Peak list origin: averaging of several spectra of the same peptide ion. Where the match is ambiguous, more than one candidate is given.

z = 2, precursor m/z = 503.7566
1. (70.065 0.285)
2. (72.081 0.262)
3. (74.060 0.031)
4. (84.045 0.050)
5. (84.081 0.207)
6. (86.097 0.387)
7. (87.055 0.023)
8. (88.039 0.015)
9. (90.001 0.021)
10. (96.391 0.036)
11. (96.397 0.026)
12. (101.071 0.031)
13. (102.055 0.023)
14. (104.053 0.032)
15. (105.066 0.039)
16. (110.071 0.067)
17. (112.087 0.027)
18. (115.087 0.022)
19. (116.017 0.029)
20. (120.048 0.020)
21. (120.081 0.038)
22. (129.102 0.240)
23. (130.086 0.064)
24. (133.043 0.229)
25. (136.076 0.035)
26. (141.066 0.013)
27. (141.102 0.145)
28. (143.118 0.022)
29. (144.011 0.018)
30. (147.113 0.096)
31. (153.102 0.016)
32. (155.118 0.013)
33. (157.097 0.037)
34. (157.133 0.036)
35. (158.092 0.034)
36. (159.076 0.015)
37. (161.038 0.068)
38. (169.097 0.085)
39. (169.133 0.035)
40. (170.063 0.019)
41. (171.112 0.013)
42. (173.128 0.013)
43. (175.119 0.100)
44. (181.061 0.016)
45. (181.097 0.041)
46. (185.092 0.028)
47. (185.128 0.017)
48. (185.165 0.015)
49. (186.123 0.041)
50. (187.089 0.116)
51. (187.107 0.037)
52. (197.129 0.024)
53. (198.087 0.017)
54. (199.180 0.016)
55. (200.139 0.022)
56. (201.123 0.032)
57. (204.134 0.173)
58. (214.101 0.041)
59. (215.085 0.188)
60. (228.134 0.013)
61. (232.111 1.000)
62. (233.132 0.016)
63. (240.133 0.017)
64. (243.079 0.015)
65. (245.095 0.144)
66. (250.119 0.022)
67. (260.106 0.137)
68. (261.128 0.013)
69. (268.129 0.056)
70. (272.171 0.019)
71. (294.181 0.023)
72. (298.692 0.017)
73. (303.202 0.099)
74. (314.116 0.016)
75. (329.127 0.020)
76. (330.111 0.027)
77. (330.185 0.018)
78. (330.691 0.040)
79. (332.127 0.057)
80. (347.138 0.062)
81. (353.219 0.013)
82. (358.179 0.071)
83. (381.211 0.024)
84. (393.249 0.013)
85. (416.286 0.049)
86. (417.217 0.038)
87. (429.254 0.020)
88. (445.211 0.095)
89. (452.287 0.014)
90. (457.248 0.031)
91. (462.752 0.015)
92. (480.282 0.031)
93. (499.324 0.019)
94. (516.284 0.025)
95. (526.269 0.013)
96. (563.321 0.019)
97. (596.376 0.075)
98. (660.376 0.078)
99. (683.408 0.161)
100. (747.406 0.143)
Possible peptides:
1. C(cam)VSPM(ox)IVGK, confident, 99%
Chemical formula: C42H75N11O13S2
Calculated mass: 1005.4987 Da
Backbone bonds with an ion: 7 of 8
Taxon: Escherichia coli
Peak assignments: P immonium 70.065; V immonium 72.081; K-NH3 immonium 84.081; L/I immonium 86.097; M immonium 104.053; y(1)-H2O 129.102; y(1)-NH3 130.086; a(1) 133.043; y(1) 147.113; internal VG 157.097; internal SP 185.092; y(2)-H2O 186.123; y(2)-NH3 187.107; y(2) 204.134; a(2) 232.111; internal M(ox)I-CO 233.132; internal PM(ox) 245.095; b(2) 260.106; internal M(ox)I 261.128; y(6)-CH4SO²⁺ 298.692; y(3) 303.202; internal SPM(ox)-H2O 314.116; b(3)-H2O 329.127; y(6)²⁺ 330.691; internal SPM(ox) 332.127; b(3) 347.138; internal PM(ox)I 358.179; y(4) 416.286; internal M(ox)IVG 417.217; internal SPM(ox)I 445.211; internal PM(ox)IV 457.248; y(5)-CH4SO 499.324; y(5) 563.321; y(6)-CH4SO 596.376; y(6) 660.376; y(7)-CH4SO 683.408; y(7) 747.406

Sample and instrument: The analysed material came from Escherichia coli. Fragmentation type: HCD.